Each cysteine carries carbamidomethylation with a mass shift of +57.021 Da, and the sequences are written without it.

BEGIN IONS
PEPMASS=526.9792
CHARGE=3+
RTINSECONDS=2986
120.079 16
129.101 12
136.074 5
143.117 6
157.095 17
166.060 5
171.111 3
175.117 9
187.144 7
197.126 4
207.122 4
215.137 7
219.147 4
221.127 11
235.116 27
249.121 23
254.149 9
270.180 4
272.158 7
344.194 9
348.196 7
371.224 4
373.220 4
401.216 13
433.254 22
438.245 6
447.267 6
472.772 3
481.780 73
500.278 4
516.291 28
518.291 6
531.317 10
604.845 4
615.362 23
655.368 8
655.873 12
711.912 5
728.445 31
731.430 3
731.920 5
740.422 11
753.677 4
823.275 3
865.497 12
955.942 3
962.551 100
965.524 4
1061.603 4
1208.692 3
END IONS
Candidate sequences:
  VGLTFVPHLVPMIR (0.99)
Chemical formula: C75H123N19O16S; Error: +2.6 ppm; Explained intensity: 90%; Backbone bonds with an ion: 11 of 13; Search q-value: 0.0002
Peak identities: imm. F (120.079), a2 (129.101), internal-GL-CO (143.117), b2 (157.095), internal-GL (171.111), y1 (175.117), internal-LT-CO (187.144), internal-VP (197.126), internal-PH-CO (207.122), internal-LT (215.137), internal-TF-CO (221.127), internal-PH (235.116), internal-TF (249.121), internal-GLT-H2O (254.149), b3 (270.180), internal-GLT (272.158), internal-FVP (344.194), b4 (371.224), y7²⁺ (433.254), internal-VPHL (447.267), y8²⁺ (481.780), b5-H2O (500.278), y4 (516.291), b5 (518.291), y9²⁺ (531.317), y10²⁺ (604.845), y5 (615.362), y11²⁺ (655.368), y11²⁺ 13C (655.873), y12²⁺ (711.912), y6 (728.445), y13-H2O²⁺ (731.430), y13-NH3²⁺ (731.920), y13²⁺ (740.422), y7 (865.497), y8 (962.551), y9 (1061.603), y10 (1208.692)

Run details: Digestion: trypsin. Instrument used: Orbitrap Exploris 480. Fragmentation used: HCD.